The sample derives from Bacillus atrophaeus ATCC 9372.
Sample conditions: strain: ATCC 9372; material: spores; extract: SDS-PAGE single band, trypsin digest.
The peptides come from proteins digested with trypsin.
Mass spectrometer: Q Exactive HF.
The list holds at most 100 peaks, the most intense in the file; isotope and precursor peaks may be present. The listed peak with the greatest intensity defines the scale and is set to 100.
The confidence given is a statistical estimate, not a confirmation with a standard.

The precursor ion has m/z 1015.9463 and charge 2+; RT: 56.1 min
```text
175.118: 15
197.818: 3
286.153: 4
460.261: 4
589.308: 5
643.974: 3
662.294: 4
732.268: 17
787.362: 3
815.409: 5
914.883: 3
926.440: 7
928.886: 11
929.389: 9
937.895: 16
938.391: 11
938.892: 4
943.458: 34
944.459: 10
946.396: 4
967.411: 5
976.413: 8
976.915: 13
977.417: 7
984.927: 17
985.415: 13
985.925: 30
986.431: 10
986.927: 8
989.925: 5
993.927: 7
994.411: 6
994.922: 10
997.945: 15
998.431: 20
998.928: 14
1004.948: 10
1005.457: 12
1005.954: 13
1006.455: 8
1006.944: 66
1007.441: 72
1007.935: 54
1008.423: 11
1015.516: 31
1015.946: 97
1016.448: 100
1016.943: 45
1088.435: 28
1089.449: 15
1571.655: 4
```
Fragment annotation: y1 175.118 | y3 460.261 | y4 589.308 | y6 815.409 | y8 943.458 | b7 732.268 | b10 1088.435 | b15 1571.655 | b17^2 928.886 | y2-18 286.153 | y8-17 926.440 | precursor-18^2 1006.944 | precursor^2 1015.946 | b17^2 isotope 929.389 | y8 isotope 944.459 | precursor-18^2 isotope 1007.441 | precursor-18^2 2nd isotope 1007.935 | precursor^2 isotope 1016.448 | precursor^2 2nd isotope 1016.943
Best candidate: GTAMAYDQIDGAPEERER, carrying a sodium ion in place of a proton (+21.982 Da) at an undetermined site
Certainty: 40%
Runners-up: another sequence or form [60%]
Neutral mass: 2029.878 Da